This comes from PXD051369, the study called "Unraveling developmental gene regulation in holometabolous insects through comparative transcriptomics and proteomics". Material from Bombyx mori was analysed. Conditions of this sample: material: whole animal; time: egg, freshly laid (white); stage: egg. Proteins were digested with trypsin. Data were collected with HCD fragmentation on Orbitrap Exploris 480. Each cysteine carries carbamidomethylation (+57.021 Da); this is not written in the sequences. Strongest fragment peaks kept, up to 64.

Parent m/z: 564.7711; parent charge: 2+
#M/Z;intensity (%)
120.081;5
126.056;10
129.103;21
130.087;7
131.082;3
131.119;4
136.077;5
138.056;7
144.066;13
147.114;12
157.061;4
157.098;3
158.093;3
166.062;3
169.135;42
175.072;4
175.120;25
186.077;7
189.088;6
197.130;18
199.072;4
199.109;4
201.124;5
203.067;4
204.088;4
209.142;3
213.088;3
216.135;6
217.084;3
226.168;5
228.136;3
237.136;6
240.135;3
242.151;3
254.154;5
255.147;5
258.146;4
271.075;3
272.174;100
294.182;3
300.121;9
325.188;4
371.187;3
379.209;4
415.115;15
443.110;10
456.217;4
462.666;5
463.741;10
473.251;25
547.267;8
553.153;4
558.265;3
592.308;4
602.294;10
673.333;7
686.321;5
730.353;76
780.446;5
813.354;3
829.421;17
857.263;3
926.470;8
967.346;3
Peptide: SDPVGAEPSNR (very strong, 99%)
Modifications: none | Chemical formula: C45H73N15O19 | Calculated mass: 1127.5207 Da | Error: +6.1 ppm | Explained intensity: 34% | Bond coverage: 7 of 10 | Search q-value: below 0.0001 | From protein: Transmembrane protein 53 (A0A8R2AN80) | Protein positions: 255-265 | Taxon: Bombyx mori | Precursor neutral mass: 1127.528 Da | Stretches of unproven order: S1-D2, P8-N10
Fragment ions: 175.12 -> y(1), 473.25 -> y(4), 602.29 -> y(5), 673.33 -> y(6), 730.35 -> y(7), 829.42 -> y(8), 926.47 -> y(9), 463.74 -> y(9)(2+), 203.07 -> b(2), 300.12 -> b(3), 456.22 -> b(5), 158.09 -> y(1)-NH3, 175.07 -> a(2), 228.14 -> internal VGA, 325.19 -> internal PVGA